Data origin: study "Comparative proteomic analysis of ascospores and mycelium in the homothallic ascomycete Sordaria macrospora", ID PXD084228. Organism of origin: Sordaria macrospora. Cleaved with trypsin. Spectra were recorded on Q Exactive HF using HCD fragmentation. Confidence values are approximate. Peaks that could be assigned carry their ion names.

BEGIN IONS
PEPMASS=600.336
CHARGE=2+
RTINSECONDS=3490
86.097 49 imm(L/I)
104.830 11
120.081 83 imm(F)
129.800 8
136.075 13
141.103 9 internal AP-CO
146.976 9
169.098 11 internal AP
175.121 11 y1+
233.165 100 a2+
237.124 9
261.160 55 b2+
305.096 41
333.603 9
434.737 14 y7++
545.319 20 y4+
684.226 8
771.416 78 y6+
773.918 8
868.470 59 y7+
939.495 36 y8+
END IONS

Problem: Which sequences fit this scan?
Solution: FLAPPEWALR
Est. probability: 0.99

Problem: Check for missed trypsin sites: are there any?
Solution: Zero.

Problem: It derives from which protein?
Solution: rhomboid protease (SMACR_03513, A0A8S8ZLQ4), residues 214 to 223.

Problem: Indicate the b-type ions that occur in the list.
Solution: b2.